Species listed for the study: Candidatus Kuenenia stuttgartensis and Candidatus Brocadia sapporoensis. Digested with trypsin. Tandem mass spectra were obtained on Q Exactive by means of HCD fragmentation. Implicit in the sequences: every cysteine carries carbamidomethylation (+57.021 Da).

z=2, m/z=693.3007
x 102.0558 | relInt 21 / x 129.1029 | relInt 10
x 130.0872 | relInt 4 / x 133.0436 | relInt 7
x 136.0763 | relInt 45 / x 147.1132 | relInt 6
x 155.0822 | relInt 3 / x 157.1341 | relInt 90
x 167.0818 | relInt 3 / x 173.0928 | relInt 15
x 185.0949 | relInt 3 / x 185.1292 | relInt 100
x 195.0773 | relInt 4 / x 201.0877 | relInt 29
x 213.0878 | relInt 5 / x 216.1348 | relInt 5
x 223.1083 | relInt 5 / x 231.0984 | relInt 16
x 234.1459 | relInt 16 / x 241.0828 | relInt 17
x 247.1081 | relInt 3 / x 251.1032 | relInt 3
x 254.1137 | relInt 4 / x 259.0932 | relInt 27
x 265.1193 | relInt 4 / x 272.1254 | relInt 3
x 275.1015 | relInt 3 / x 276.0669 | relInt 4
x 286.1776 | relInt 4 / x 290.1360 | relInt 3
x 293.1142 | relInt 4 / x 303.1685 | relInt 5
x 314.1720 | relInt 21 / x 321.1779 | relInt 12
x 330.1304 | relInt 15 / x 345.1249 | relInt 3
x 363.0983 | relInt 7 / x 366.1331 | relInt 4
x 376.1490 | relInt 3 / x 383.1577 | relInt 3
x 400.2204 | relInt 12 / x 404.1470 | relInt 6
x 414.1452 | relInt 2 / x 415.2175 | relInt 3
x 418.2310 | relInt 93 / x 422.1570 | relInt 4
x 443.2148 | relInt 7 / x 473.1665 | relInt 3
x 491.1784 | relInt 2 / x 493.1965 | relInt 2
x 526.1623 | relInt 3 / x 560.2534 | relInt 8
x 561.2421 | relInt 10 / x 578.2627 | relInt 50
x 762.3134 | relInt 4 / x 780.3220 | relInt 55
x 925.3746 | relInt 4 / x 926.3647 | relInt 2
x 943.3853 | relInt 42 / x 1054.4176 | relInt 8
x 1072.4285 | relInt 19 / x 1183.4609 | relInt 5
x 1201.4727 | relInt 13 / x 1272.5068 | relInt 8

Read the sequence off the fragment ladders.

Converting the precursor at m/z 693.3007 (2+) to neutral mass gives 1384.587 Da.

y series, read from the C-terminus, starting from water plus a proton (19.018):
y1 147.1132: +128.0954 = K
y2 234.1459: +87.0327 = S
y3 321.1779: +87.0320 = S
y4 418.2310: +97.0531 = P
y5 578.2627: +160.0317 = C(+57.02)
y7 780.3220: +202.0593 = possibly A + M, or D + S (order not shown)
y8 943.3853: +163.0633 = Y
y9 1072.4285: +129.0432 = E
y10 1201.4727: +129.0442 = E
y11 1272.5068: +71.0341 = A
The last y ion falls 113.09 short of MH+, which corresponds to L/I

Reading the b ions from the N-terminus, with a proton (1.007) as the start:
b2 185.1292: +184.1219 = possibly A + L/I (order not shown)
b3 314.1720: +129.0428 = E
b4 443.2148: +129.0428 = E

Result: LAEEY[gap 202.0593]CPSSK, incomplete where a mass is shown. Any L could be I.

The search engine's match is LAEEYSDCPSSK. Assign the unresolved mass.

- SD: calculated 202.059, observed 202.0593
The whole peptide comes to 1384.582 Da, against 1384.587 measured.

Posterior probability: 0.99
Labelled peaks: 147.1132 -> y1; 234.1459 -> y2; 321.1779 -> y3; 418.2310 -> y4; 578.2627 -> y5; 780.3220 -> y7; 943.3853 -> y8; 1072.4285 -> y9; 1201.4727 -> y10; 1272.5068 -> y11; 185.1292 -> b2; 314.1720 -> b3; 443.2148 -> b4; 129.1029 -> y1-H2O; 130.0872 -> y1-NH3; 216.1348 -> y2-H2O; 303.1685 -> y3-H2O; 400.2204 -> y4-H2O; 560.2534 -> y5-H2O; 762.3134 -> y7-H2O; 925.3746 -> y8-H2O; 926.3647 -> y8-NH3; 1054.4176 -> y9-H2O; 1183.4609 -> y10-H2O; 157.1341 -> a2; 286.1776 -> a3; 415.2175 -> a4; 173.0928 -> internal-AE-CO; 201.0877 -> internal-AE; 223.1083 -> internal-YS-CO; 231.0984 -> internal-EE-CO; 241.0828 -> internal-EE-H2O; 251.1032 -> internal-YS; 254.1137 -> internal-PSS-H2O; 259.0932 -> internal-EE; 265.1193 -> internal-EY-CO; 272.1254 -> internal-PSS; 275.1015 -> internal-EY-H2O; 276.0669 -> internal-DC; 293.1142 -> internal-EY; 330.1304 -> internal-AEE; 345.1249 -> internal-CPS; 363.0983 -> internal-SDC; 366.1331 -> internal-YSD; 404.1470 -> internal-EEY-H2O; 422.1570 -> internal-EEY; 493.1965 -> internal-AEEY; 526.1623 -> internal-YSDC; 102.0558 -> imm. E; 133.0436 -> imm. C(cam); 136.0763 -> imm. Y